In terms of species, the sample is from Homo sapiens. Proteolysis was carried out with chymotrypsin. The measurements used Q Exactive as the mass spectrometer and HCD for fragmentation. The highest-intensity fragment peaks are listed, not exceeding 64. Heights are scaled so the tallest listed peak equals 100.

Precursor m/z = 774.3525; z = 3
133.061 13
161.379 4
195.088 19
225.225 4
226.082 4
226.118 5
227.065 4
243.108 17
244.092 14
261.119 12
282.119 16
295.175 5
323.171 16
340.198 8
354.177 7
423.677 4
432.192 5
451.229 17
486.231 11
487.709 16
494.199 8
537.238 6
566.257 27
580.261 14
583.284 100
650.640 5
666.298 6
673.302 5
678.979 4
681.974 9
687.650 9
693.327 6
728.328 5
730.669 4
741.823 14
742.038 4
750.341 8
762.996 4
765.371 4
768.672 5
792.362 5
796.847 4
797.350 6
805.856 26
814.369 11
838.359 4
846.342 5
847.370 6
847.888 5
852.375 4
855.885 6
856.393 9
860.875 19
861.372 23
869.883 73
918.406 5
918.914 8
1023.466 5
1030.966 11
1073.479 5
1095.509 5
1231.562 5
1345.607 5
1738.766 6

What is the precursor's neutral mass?
2320.036 Da, the result of (m/z minus 1.00728) times 3.

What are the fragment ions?
y(1) +N 133.061 | y(2) +Q 261.119 | y(4) +PQ 486.231 | y(5) +P 583.284 | b(2) +HG 195.088 | b(3) +S 282.119 | b(5) +PD 494.199 | b(8) +QSH 846.342 | b(8)²⁺ 423.677 | b(9)²⁺ +Q 487.709 | b(10) +V 1073.479 | b(10)²⁺ 537.238 | b(12) +TG 1231.562 | b(13) +N 1345.607 | b(13)²⁺ 673.302 | b(14)²⁺ +H 741.823 | b(15)²⁺ +Q 805.856 | b(16) +Q 1738.766 | b(16)²⁺ 869.883 | b(17)²⁺ +P 918.406 | b(19)²⁺ +PQ 1030.966 | y(2)-H2O 243.108 | y(2)-NH3 244.092 | y(5)-NH3 566.257 | b(15)-H2O²⁺ 796.847 | b(15)-NH3²⁺ 797.350 | b(16)-H2O²⁺ 860.875 | b(16)-NH3²⁺ 861.372 | precursor-NH3³⁺ 768.672 | internal QP 226.118 | internal QPP 323.171 | internal QQP 354.177 | internal QQPP 451.229 | b(17)²⁺ iso1 918.914

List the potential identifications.
HGSPDQSHQVTGNHQQPPQQN
Est. probability: 0.99

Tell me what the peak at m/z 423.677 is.
Peak m/z 423.677 -> b(8)²⁺: the first 8 residues (HGSPDQSH), charge 2+.

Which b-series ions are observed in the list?
b2, b3, b5, b8, b9, b10, b12, b13, b14, b15, b16, b17 and b19.

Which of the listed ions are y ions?
y1, y2, y4 and y5.